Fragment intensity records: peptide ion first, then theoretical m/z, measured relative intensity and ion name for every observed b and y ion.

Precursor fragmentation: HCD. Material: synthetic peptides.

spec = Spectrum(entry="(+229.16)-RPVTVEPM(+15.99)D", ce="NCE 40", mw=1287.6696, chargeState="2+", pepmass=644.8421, mz=np.array([134.0448,281.0802,342.2237,378.1329,386.2713,391.7579,456.2792,483.3241,504.8056,578.3233,582.3925,683.4402,782.5086,911.5512]), height=np.array([30,460,220,629,420,260,999,40,799,130,50,140,240,719]), ann=["y1","y2","b4²⁺","y3","b1","b5²⁺","b6²⁺","b2","b7²⁺","b8²⁺","b3","b4","b5","b6"])

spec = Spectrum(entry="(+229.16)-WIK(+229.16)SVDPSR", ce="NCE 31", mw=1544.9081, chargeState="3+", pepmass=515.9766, mz=np.array([175.1190,262.1510,359.2037,416.2495,443.7994,487.3154,509.2982]), height=np.array([360,10,999,80,50,90,20]), ann=["y1","y2","y3","b1","b3²⁺","b4²⁺","y7²⁺"])

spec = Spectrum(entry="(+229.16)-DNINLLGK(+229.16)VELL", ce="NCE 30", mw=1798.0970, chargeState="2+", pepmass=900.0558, mz=np.array([345.1971,459.2401,572.3242,663.9109,686.3671,713.4451,777.9664,799.4511,830.5549,834.5084,887.5764,912.5352,969.5566,1000.6604,1113.7445,1227.7874,1340.8715,1454.9144]), height=np.array([310,180,190,410,190,519,999,270,50,799,350,260,50,160,50,130,30,50]), ann=["b1","b2","b3","b8²⁺","b4","b9²⁺","b10²⁺","b5","y5","b11²⁺","y6","b6","b7","y7","y8","y9","y10","y11"])

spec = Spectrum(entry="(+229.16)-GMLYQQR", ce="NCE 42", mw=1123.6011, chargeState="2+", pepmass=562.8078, mz=np.array([175.1190,287.1917,303.1775,418.2321,431.2361,531.3162,594.2994,694.3796,707.3835,822.4381,838.4240]), height=np.array([729,260,110,719,70,999,80,320,60,110,30]), ann=["y1","b1","y2","b2","y3","b3","y4","b4","y5","b5","y6"])

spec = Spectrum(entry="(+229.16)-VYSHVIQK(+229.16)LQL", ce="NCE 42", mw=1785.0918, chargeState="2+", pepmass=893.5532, mz=np.array([329.2386,486.3262,492.3019,579.3340,707.4346,716.3929,730.5024,815.4613,858.5610,928.5453,971.6451,1056.6040]), height=np.array([839,120,549,579,130,999,210,559,250,270,230,170]), ann=["b1","y6²⁺","b2","b3","b8²⁺","b4","y4","b5","y5","b6","y6","b7"])

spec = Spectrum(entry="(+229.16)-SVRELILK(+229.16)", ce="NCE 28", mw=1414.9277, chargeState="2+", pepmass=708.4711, mz=np.array([317.2022,376.2757,416.2707,464.2949,489.3598,500.8394,520.8369,550.3737,572.3718,602.4438,701.4144,715.5280,814.4984,844.5705,927.5825,1000.6716,1040.6665,1099.7400]), height=np.array([240,999,180,60,569,100,50,160,350,260,200,340,110,380,310,50,450,30]), ann=["b1","y1","b2","b6²⁺","y2","y6²⁺","b7²⁺","y7²⁺","b3","y3","b4","y4","b5","y5","b6","y6","b7","y7"])

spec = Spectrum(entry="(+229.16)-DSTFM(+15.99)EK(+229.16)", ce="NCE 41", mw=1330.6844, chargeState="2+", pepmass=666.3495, mz=np.array([345.1971,376.2757,432.2292,505.3183,533.2769,680.3453]), height=np.array([999,611,333,278,555,500]), ann=["b1","y1","b2","y2","b3","b4"])

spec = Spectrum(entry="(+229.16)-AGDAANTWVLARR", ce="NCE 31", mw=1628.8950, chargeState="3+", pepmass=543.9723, mz=np.array([166.1137,175.1190,201.6322,258.1743,301.2073,307.7085,331.2201,358.2288,400.7481,402.2572,451.2720,473.2557,515.3412,579.3306,614.4097,615.3300,636.8440,665.3547,728.3989,729.3729,800.4890,830.4205,901.5366,1016.4999,1115.5682,1228.6523,1299.6895]), height=np.array([10,839,20,70,70,110,40,20,170,150,130,579,380,999,280,450,30,150,789,679,150,619,30,120,60,20,30]), ann=["y2²⁺","y1","y3²⁺","y4²⁺","b1","y5²⁺","y2","b2","y6²⁺","y3","y7²⁺","b3","y4","y10²⁺","y5","b5","y11²⁺","y12²⁺","b12²⁺","b6","y6","b7","y7","b8","b9","b10","b11"])

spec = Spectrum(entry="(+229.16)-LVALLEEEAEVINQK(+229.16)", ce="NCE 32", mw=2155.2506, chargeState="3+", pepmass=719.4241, mz=np.array([309.6923,343.2543,366.2343,376.2757,415.7685,442.3227,504.3343,513.3598,618.3773,626.4438,731.4613,739.5280,830.5297,868.5705,959.5723,997.6131,1030.6094,1126.6558,1159.6520,1197.6929,1326.7355,1425.8038]), height=np.array([60,30,30,420,10,60,350,120,999,490,729,639,220,549,140,290,70,260,20,90,190,40]), ann=["y3²⁺","b1","y4²⁺","y1","y5²⁺","b2","y2","b3","y3","b4","y4","b5","y5","b6","y6","b7","y7","b8","y8","b9","b10","b11"])

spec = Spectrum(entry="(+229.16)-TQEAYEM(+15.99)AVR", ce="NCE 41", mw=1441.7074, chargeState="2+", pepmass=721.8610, mz=np.array([175.1190,274.1874,331.2179,345.2245,459.2765,492.2599,588.3190,659.3562,822.4195,855.4029,951.4621,1098.4974,1169.5345,1268.6030]), height=np.array([999,130,330,230,270,20,669,969,569,20,619,40,20,10]), ann=["y1","y2","b1","y3","b2","y4","b3","b4","b5","y7","b6","b7","b8","b9"])

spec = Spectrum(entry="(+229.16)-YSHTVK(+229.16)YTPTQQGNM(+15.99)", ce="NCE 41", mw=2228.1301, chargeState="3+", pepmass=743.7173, mz=np.array([166.0532,280.0962,309.1659,337.1176,359.6897,393.2336,480.2656,587.8528,617.3245,669.3845,718.3721,719.9084,768.4348,817.4406,818.9586,882.9879,947.0172]), height=np.array([799,280,290,110,230,310,470,999,360,809,290,799,70,170,190,120,50]), ann=["y1","y2","b3²⁺","y3","b4²⁺","b1","b2","b6²⁺","b3","b7²⁺","b4","b8²⁺","b9²⁺","b5","b10²⁺","b11²⁺","b12²⁺"])